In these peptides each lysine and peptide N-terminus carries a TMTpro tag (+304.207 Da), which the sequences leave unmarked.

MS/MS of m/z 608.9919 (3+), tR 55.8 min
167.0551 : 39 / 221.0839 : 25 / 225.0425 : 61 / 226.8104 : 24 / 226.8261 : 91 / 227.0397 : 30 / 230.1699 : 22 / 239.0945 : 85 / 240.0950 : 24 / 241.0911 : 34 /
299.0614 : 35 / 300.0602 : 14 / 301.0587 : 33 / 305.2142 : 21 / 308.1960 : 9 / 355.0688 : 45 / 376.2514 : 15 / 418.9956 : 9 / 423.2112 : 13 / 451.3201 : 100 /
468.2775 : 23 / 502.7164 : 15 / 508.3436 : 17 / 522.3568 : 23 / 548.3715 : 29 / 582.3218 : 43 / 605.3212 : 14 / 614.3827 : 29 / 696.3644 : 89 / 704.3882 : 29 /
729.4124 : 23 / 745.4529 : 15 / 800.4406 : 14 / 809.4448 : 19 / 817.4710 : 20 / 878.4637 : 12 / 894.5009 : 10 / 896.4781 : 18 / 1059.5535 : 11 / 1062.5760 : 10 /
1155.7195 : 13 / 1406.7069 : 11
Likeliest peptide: YNNLSEADYK
Probability: 99%
Alternatives: nothing close
Elemental formula: C69[13C]14H127N15[15N]4O26
Error: -0.7 ppm
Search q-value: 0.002
Source protein: Putative oxidoreductase (ytfG, Q6MJ77)
Residues: 219-228
Measured neutral mass: 1823.954 Da
Annotated peaks:
m/z 305.2142: cleaved tag
m/z 451.3201: y1
m/z 468.2775: b1
m/z 582.3218: b2
m/z 614.3827: y2
m/z 696.3644: b3
m/z 729.4124: y3
m/z 800.4406: y4
m/z 809.4448: b4
m/z 878.4637: b5-H2O
m/z 896.4781: b5

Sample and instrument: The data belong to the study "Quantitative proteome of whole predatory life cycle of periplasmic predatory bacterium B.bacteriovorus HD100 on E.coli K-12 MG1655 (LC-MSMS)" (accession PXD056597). Sample organism: Bdellovibrio bacteriovorus HD100. Sample details: strain: HD100 and K-12 MG1655; material: cell pellet; genotype: wild type; medium: Ca/HEPES buffer. Digest: trypsin. Measurements were performed with Orbitrap Fusion Lumos as the instrument.